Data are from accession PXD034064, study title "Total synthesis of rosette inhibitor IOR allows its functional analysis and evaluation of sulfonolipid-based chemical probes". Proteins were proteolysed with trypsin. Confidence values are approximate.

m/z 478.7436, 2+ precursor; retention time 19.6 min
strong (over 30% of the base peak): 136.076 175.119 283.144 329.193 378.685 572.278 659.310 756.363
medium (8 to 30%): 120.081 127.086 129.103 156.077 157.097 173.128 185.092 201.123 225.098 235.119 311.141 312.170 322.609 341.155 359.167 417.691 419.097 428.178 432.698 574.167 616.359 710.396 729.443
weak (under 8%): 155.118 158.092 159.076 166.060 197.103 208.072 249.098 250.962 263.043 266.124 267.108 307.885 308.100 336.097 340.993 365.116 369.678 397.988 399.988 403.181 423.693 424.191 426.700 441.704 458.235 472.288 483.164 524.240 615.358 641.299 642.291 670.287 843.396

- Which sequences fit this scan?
  * LSPSNEPGR (99%)

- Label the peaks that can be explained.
  175.119 is y(1), 329.193 is y(3), 458.235 is y(4), 572.278 is y(5), 659.310 is y(6), 756.363 is y(7), 378.685 is y(7)^2, 843.396 is y(8), 201.123 is b(2), 158.092 is y(1)-NH3, 312.170 is y(3)-NH3, 641.299 is y(6)-H2O, 369.678 is y(7)-H2O^2, 173.128 is a(2), 157.097 is internal SP-CO, 185.092 is internal SP, 428.178 is internal PSNE

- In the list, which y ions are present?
  y1, y3, y4, y5, y6, y7 and y8.

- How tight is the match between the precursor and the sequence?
  m/z calculated: 478.7434. Resulting error: +0.4 ppm.

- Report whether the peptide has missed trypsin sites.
  No site was missed.

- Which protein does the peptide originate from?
  Phospho-2-dehydro-3-deoxyheptonate aldolase (PTSG_06349, F2UCN2, Salpingoeca rosetta), residues 336 to 344.